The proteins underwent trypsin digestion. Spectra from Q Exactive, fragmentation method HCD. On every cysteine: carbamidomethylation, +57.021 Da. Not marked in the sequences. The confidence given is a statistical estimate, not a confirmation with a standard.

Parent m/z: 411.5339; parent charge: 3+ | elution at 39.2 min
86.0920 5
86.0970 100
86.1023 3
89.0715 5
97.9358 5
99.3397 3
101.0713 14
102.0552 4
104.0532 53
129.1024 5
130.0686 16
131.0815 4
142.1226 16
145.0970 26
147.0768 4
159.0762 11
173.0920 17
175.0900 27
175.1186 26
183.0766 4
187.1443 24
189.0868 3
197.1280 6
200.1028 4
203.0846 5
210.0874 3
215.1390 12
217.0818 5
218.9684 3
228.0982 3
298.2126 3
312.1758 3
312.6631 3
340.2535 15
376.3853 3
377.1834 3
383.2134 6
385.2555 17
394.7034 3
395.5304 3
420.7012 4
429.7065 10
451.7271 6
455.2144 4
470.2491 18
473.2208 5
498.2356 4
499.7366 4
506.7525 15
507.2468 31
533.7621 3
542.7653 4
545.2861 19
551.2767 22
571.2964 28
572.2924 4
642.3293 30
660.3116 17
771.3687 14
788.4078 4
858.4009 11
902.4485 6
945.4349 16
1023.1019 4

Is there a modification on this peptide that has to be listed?
No modifications to list.

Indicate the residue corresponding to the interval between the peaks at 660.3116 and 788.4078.
The residue mass of lysine (K) is 128.0950, which matches the gap of 128.0962.

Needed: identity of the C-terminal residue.
Arginine (R).

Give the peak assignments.
* 86.0970 = imm(L/I)
* 101.0713 = imm(Q)
* 104.0532 = imm(M)
* 175.0900 = a2+
* 175.1186 = y1+
* 200.1028 = internal AQ
* 203.0846 = b2+
* 385.2555 = y3+
* 394.7034 = y6++
* 451.7271 = y7++
* 506.7525 = y8-H2O++
* 507.2468 = y8-NH3++
* 542.7653 = y9-NH3++
* 545.2861 = y4+
* 551.2767 = y9++
* 660.3116 = y5+
* 788.4078 = y6+
* 902.4485 = y7+

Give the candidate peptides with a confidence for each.
MAQNKDCPIR (prob. 99%)

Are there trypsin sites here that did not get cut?
Yes, 1; the enzyme did not cut after K5.

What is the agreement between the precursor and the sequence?
By calculation the m/z is 411.5340, which means an error of -0.2 ppm.

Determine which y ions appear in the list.
y1, y3, y4, y5, y6, y7 and y9.

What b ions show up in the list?
b2.